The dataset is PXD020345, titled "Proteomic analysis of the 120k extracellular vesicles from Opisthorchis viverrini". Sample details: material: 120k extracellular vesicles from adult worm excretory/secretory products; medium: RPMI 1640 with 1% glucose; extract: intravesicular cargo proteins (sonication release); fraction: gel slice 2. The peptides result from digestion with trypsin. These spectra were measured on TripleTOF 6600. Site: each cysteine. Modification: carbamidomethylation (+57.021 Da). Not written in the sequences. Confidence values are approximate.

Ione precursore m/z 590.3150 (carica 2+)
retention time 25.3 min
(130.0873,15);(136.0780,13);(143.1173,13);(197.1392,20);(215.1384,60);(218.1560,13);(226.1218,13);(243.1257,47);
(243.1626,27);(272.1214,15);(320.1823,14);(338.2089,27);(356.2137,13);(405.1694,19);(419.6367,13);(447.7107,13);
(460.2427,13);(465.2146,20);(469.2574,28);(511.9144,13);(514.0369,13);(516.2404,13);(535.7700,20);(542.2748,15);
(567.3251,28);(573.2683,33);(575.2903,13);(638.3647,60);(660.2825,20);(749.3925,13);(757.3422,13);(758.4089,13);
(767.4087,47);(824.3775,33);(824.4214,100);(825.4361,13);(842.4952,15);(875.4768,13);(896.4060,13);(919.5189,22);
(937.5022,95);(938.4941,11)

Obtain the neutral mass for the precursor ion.
1178.615 Da; that is (m/z − 1.00728) times 2.

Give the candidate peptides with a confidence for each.
ELLGEAGSYIK (very high)

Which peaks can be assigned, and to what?
y8 (824.4214), y9 (937.5022), a2 (215.1384), y6 (638.3647), b2 (243.1257), y7 (767.4087), y9(2+) (469.2574), y5 (567.3251), y2-NH3 (243.1626), b3-H2O (338.2089), y9-H2O (919.5189), y1-NH3 (130.0873), b5 (542.2748), y9-H2O(2+) (460.2427), y8 13C (825.4361), imm. Y (136.0780), b3 (356.2137), y7-H2O (749.3925), y9 13C (938.4941)